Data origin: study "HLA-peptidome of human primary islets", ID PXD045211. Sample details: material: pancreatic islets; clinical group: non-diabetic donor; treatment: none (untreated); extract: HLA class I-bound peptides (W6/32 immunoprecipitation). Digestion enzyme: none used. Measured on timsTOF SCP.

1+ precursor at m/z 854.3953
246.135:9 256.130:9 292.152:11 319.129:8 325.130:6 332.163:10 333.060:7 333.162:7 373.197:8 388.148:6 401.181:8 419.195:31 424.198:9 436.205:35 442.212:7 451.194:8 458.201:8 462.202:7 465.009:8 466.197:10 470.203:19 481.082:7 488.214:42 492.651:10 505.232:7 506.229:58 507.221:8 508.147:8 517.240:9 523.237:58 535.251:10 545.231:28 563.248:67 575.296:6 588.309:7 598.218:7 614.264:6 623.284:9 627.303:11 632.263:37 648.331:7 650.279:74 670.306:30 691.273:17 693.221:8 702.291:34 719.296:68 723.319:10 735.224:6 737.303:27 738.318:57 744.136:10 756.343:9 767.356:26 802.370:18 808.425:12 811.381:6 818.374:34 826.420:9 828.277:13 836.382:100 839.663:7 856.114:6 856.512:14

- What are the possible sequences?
  SPFSSGSSV [0.99]

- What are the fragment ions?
    292.152 y3
  319.129 internal SSGS
  332.163 b3
  401.181 b4-H2O
  419.195 b4
  436.205 y5
  488.214 b5-H2O
  505.232 y6-H2O
  506.229 b5
  523.237 y6
  535.251 a6
  545.231 b6-H2O
  563.248 b6
  632.263 b7-H2O
  650.279 b7
  670.306 y7
  719.296 b8-H2O
  737.303 b8
  767.356 y8
  836.382 p-H2O

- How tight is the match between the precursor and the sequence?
  The calculated m/z equals 854.3890; accordingly, the error equals +7.3 ppm.

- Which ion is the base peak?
  It is p-H2O at m/z 836.382: the whole peptide after loss of water.